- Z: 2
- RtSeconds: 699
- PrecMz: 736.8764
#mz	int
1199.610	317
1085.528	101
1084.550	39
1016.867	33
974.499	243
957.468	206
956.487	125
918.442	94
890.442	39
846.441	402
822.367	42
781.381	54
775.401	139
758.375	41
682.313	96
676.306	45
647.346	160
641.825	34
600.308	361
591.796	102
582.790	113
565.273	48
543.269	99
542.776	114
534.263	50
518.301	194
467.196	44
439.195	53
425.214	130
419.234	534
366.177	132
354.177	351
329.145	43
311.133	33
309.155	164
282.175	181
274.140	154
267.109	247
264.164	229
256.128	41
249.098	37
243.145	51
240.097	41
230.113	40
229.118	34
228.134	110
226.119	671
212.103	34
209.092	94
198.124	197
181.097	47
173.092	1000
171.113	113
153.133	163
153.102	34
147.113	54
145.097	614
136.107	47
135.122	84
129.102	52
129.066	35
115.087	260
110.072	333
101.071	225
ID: TATPQQAQEVHEK[+6.0201]
Confidence: very strong, 99%
Other candidates: n/a
Monoisotopic mass: 1471.7362 Da | Error: +1.4 ppm | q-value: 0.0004 | Measured neutral mass: 1471.738 Da | Order taken from the database: T1-A2, P4-Q5
Ion assignments: 101.071 is immonium Q | 110.072 is immonium H | 135.122 is y1-18 | 136.107 is y1-17 | 145.097 is a2 | 153.133 is y1 | 173.092 is b2 | 198.124 is int PQ-28 | 226.119 is int PQ | 229.118 is int EV | 249.098 is int HE-18 | 256.128 is b3-18 | 264.164 is y2-18 | 267.109 is int HE | 274.140 is b3 | 282.175 is y2 | 311.133 is int AQE-18 | 329.145 is int AQE | 354.177 is int PQQ | 366.177 is int EVH | 419.234 is y3 | 425.214 is int PQQA | 518.301 is y4 | 542.776 is y9-18^2+ | 543.269 is y9-17^2+ | 591.796 is y10-17^2+ | 600.308 is y10^2+ | 641.825 is y11-18^2+ | 647.346 is y5 | 682.313 is int PQQAQE | 758.375 is y6-17 | 775.401 is y6 | 846.441 is y7 | 956.487 is y8-18 | 957.468 is y8-17 | 974.499 is y8 | 1084.550 is y9-18 | 1085.528 is y9-17 | 1199.610 is y10

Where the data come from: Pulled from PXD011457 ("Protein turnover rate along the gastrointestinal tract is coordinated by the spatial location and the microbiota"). The sample originates from Mus musculus. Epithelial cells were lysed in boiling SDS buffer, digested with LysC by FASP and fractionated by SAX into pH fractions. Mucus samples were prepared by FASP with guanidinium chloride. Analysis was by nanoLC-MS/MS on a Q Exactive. Experimental condition: treatment: germ-free. Dissociation method: HCD.